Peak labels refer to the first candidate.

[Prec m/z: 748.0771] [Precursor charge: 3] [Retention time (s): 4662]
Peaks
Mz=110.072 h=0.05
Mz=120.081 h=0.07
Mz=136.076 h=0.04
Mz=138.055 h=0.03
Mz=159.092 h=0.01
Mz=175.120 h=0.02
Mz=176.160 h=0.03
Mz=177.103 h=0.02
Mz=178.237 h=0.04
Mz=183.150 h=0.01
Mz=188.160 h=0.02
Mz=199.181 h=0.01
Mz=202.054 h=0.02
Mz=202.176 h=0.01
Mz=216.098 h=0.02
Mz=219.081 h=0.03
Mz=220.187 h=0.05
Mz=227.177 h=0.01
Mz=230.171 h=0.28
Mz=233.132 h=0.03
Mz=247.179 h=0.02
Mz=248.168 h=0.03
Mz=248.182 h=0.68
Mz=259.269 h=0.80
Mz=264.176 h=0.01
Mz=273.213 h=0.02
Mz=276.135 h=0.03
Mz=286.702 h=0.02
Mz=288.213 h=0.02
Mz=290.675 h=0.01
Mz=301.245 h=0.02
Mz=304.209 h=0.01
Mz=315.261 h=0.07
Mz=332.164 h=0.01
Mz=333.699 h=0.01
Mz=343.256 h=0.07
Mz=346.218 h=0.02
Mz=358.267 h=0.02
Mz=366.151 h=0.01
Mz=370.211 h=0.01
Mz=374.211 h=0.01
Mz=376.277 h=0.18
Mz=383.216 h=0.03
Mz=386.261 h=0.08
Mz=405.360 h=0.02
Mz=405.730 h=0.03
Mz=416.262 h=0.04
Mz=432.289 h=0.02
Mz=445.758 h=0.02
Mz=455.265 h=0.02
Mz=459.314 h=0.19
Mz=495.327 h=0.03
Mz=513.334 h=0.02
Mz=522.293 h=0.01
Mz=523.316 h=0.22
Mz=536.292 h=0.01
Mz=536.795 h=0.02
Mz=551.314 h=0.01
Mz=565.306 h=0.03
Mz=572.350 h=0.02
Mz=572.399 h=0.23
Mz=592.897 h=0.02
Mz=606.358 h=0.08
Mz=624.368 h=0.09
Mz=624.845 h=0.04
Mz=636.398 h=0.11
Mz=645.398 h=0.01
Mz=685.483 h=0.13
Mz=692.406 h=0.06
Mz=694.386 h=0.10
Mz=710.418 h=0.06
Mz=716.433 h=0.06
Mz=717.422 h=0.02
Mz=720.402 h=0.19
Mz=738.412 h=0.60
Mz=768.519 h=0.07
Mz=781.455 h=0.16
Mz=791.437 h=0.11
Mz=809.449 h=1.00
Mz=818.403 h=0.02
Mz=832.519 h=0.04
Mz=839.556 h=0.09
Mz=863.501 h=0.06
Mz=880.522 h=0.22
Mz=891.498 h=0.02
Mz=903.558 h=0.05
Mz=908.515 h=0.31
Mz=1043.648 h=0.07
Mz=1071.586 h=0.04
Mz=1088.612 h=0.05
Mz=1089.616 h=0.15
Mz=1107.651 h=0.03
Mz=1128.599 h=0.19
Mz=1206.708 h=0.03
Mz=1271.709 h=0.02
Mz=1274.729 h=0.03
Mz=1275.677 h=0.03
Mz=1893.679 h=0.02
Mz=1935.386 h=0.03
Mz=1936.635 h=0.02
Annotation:
110.07: imm H
120.08: imm F
136.08: imm Y
199.18: int. IL-28
216.10: int. TN
219.08: int. AM(ox)
227.18: int. IL
230.17: tag ion
276.14: int. GFA
332.16: int. AM(ox)I
358.27: a2
366.15: int. FAM(ox)
374.21: int. M(ox)IL
376.28: y1
386.26: b2
445.76: b7-18^2+
459.31: y2-64
495.33: a3
523.32: b3
536.29: b8^2+
572.40: y3-64
606.36: b4-18
624.37: b4
636.40: y3
685.48: y4-64
710.42: a5
720.40: b5-18
738.41: b5
781.46: a6
791.44: b6-18
809.45: b6
832.52: y5-64
880.52: a7
891.50: b7-17
903.56: y6-64
908.52: b7
1071.59: b8
1107.65: y8-64
1128.60: b9
1275.68: b10
Peptide call: (tmt)-GVHTNAVYGFAM(ox)ILM(ox)K(tmt), probability 0.99
Modified residues: a TMT 6/10/11-plex tag on the N-terminus, oxidation on M12, oxidation on M15 and a TMT 6/10/11-plex tag on K16 | Molecular formula: C96[13C]8H166N22[15N]2O26S2 | Matched intensity: 60% | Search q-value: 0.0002 | Protein: DNA polymerase I (polA, O34996) | Residues: 31-46 | Taxon: Bacillus subtilis | Observed mass: 2241.209 Da | Residues whose order the peaks leave open: G1-V2, A11-I13, L14-M15

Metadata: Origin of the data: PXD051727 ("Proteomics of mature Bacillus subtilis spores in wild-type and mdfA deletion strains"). The sample under study is from Bacillus subtilis PY79. The sample: strain: PY79; material: mature spores; extract: high pH reversed-phase peptide fraction; fraction: 8. Peptides were generated by digestion with trypsin. Data were collected on Orbitrap Fusion.